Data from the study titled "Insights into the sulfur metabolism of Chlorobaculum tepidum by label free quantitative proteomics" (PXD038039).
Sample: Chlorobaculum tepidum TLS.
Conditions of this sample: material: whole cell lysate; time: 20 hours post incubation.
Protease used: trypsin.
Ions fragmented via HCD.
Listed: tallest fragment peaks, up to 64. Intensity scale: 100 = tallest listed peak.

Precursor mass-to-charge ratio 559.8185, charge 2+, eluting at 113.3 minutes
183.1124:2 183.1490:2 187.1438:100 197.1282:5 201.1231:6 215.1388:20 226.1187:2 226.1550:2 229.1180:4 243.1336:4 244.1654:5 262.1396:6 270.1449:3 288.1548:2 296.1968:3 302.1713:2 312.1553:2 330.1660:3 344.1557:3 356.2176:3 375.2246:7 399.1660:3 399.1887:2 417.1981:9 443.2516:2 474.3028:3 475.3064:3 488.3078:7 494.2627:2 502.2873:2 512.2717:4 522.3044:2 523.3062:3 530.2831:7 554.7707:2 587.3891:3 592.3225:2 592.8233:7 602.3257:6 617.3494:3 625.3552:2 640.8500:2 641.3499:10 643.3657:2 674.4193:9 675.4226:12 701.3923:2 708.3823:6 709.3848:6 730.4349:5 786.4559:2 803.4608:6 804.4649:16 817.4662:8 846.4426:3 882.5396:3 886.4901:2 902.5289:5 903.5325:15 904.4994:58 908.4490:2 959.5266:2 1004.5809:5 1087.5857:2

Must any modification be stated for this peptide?
No, there is none to report.

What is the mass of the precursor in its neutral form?
First m/z − 1.00728, then × 2: 1117.622 Da.

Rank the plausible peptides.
{"TISSLELLDK": "99%"}

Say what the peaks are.
262.1396 y2
375.2246 y3
488.3078 y4
617.3494 y5
730.4349 y6
817.4662 y7
904.4994 y8
215.1388 b2
302.1713 b3
502.2873 b5
886.4901 y8-H2O
197.1282 b2-H2O
187.1438 a2
183.1124 internal-IS-H2O
201.1231 internal-IS
229.1180 internal-LD
243.1336 internal-LE
270.1449 internal-ISS-H2O
288.1548 internal-ISS
312.1553 internal-SLE-H2O
330.1660 internal-SLE
356.2176 internal-LEL
417.1981 internal-SSLE
Likely interfering peptide: LTVESLVVTR (2+, m/z 558.83): b4 443.2516, y4 474.3028, b5 530.2831, y5 587.3891, b6 643.3657, y6 674.4193, y7 803.4608, y8 902.5289